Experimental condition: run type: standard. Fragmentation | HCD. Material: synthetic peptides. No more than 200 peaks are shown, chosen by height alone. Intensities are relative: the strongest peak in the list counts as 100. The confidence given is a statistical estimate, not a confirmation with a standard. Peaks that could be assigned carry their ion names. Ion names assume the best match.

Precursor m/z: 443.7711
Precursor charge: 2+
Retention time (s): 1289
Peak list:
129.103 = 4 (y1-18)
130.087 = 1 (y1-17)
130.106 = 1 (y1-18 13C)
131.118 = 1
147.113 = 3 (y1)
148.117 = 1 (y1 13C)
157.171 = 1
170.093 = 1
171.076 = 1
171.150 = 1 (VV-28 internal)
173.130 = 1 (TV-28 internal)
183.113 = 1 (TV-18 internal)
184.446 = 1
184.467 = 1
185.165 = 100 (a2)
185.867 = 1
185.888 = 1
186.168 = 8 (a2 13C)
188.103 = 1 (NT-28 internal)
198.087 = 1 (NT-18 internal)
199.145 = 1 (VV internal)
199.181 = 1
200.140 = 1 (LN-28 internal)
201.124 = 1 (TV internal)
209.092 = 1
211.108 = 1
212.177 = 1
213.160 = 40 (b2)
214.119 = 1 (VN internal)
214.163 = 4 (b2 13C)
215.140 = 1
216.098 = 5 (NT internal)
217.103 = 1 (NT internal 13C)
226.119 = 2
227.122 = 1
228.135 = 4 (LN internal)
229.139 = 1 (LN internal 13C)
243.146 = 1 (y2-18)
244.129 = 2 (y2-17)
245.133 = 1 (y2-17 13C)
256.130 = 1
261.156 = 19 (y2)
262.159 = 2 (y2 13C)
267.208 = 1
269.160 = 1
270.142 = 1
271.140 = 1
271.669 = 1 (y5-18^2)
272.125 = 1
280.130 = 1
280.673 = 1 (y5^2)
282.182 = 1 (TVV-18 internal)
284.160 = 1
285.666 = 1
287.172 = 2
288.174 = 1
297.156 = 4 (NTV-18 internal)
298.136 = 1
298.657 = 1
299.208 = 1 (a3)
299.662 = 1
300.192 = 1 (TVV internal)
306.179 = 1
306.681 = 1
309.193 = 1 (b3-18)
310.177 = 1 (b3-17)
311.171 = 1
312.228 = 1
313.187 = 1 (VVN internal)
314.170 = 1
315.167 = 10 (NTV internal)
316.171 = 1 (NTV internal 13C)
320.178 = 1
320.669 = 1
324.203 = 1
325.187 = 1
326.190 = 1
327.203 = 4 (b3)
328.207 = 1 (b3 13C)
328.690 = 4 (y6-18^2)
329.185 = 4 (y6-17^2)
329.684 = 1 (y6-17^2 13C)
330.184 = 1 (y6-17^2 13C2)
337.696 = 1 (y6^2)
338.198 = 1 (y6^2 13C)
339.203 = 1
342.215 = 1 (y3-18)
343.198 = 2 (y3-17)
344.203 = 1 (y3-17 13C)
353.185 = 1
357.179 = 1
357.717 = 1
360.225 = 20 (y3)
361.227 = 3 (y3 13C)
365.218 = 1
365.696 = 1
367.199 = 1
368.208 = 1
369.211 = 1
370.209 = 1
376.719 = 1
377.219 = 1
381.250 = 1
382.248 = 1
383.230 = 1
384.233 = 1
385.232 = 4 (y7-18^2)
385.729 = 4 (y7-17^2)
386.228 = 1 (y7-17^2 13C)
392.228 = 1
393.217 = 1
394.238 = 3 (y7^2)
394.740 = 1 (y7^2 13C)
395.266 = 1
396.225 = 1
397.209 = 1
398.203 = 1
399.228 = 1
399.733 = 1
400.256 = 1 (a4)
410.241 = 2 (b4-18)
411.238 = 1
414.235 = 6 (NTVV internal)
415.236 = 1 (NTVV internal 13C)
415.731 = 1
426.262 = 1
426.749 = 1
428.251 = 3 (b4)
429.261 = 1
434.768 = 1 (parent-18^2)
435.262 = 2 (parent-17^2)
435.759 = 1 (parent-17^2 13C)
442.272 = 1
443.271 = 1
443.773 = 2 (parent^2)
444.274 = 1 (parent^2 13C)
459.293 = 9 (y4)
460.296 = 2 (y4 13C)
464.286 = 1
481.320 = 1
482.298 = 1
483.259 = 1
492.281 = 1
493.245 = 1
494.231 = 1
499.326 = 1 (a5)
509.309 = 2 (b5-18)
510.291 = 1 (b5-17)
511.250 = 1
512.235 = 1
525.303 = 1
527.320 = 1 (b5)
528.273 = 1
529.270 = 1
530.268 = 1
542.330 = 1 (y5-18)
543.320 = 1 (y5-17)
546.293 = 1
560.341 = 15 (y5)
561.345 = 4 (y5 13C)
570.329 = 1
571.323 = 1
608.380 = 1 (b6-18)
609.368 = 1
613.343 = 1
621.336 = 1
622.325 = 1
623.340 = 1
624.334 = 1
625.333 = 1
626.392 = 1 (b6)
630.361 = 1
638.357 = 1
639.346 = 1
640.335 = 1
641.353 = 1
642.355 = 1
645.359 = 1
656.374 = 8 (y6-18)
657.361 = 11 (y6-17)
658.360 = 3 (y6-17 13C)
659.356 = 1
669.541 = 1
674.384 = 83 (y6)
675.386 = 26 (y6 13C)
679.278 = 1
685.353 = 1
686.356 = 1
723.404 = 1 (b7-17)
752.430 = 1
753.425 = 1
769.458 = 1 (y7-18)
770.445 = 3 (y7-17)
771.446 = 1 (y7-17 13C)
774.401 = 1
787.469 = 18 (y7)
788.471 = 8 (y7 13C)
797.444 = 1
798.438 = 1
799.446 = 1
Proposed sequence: VLNTVVNK (99%)
Molecular formula: C39H71N11O12
Monoisotopic mass: 885.5284 Da
Error: -0.8 ppm
Bond coverage: 7 of 7
Measured neutral mass: 885.528 Da
Residues whose order the peaks leave open: none